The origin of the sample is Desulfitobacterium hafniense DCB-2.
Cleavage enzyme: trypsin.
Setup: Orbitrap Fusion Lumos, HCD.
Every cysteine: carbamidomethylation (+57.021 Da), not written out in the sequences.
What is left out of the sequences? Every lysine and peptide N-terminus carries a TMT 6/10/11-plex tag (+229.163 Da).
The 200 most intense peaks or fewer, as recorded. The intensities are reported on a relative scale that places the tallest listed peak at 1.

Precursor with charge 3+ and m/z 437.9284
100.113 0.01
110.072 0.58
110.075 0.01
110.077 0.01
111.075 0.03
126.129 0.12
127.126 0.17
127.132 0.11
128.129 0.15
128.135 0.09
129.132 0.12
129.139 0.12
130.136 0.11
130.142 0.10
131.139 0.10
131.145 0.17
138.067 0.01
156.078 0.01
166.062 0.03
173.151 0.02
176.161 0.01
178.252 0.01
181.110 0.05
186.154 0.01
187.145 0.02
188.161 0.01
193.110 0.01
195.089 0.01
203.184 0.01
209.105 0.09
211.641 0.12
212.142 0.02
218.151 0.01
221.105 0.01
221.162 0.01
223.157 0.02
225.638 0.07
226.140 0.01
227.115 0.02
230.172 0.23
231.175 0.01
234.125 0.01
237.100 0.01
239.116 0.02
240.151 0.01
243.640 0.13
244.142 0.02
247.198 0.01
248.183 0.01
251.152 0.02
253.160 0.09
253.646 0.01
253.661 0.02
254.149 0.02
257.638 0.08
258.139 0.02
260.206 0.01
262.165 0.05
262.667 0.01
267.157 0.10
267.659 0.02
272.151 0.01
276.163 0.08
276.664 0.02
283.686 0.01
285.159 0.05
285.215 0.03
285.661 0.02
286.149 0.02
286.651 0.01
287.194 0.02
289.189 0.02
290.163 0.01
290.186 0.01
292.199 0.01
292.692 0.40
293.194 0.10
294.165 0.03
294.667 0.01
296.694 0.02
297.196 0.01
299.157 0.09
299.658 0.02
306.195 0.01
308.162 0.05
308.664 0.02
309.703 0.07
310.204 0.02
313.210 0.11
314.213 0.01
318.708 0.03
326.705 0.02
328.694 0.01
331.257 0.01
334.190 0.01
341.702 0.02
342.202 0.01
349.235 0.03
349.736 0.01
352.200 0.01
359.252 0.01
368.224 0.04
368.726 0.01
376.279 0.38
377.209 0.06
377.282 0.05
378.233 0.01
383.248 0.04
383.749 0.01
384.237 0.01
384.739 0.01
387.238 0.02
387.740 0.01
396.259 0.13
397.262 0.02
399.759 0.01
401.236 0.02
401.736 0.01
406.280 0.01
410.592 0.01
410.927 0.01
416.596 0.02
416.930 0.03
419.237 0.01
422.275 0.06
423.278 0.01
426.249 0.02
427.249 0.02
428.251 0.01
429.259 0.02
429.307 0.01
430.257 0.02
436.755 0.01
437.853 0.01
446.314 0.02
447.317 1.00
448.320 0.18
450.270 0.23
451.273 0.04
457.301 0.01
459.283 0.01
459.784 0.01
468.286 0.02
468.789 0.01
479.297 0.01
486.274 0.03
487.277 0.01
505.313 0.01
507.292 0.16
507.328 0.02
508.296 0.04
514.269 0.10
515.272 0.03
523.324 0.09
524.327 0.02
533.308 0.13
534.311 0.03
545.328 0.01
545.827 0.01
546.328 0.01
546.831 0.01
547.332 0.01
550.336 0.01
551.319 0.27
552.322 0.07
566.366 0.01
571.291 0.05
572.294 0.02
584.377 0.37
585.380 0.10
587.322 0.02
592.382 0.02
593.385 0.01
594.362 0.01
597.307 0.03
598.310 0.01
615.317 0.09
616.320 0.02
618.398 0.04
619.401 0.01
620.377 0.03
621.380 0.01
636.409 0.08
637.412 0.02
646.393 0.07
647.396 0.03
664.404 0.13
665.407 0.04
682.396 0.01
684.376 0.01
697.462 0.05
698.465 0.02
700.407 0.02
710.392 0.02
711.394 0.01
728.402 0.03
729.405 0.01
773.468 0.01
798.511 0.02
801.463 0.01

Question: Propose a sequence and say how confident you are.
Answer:
1. M(ox)HTIHAK 99%

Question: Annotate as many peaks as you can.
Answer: immonium H at 110.072, immonium H iso1 at 111.075, reporter at 126.129, reporter at 127.126, reporter at 127.132, reporter at 128.129, reporter at 128.135, reporter at 129.132, reporter at 129.139, reporter at 130.136, reporter at 130.142, reporter at 131.139, reporter at 131.145, int HA-CO at 181.110, int HA at 209.105, int HT-H2O at 221.105, int IH-CO at 223.157, intact tag at 230.172, intact tag iso1 at 231.175, int HT at 239.116, int IH at 251.152, b_2++ at 257.638, b_2++ iso1 at 258.139, y_3++ at 292.692, y_3++ iso1 at 293.194, b_3-H2O++ at 299.157, b_3-H2O++ iso1 at 299.658, b_3++ at 308.162, b_3++ iso1 at 308.664, int HTI-H2O at 334.190, y_4++ at 349.235, y_4++ iso1 at 349.736, int HTI at 352.200, y_1-NH3 at 359.252, y_1 at 376.279, b_1 at 377.209, y_1 iso1 at 377.282, y_5++ at 399.759, precursor-CH4SO+++ at 416.596, precursor-CH4SO+++ iso1 at 416.930, y_2-H2O at 429.307, y_2 at 447.317, y_2 iso1 at 448.320, b_2-CH4SO at 450.270, b_2-CH4SO iso1 at 451.273, y_6-H2O++ at 459.283, y_6-H2O++ iso1 at 459.784, y_6++ at 468.286, y_6++ iso1 at 468.789, a_2 at 486.274, a_2 iso1 at 487.277, b_2 at 514.269, b_2 iso1 at 515.272, b_3-CH4SO at 551.319, b_3-CH4SO iso1 at 552.322, y_3-H2O at 566.366, y_3 at 584.377, y_3 iso1 at 585.380, a_3 at 587.322, b_3-H2O at 597.307, b_3-H2O iso1 at 598.310, b_3 at 615.317, b_3 iso1 at 616.320, b_4-CH4SO at 664.404, b_4-CH4SO iso1 at 665.407, y_4 at 697.462, y_4 iso1 at 698.465, a_4 at 700.407, b_4-H2O at 710.392, b_4-H2O iso1 at 711.394, b_4 at 728.402, b_4 iso1 at 729.405, y_5 at 798.511, b_5-CH4SO at 801.463

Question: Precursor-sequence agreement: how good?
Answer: The expected m/z is 437.9251, making the error +7.5 ppm.

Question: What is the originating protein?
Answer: Methyl-accepting chemotaxis sensory transducer (Dhaf_4430, B8FVN3), residues 308 to 314.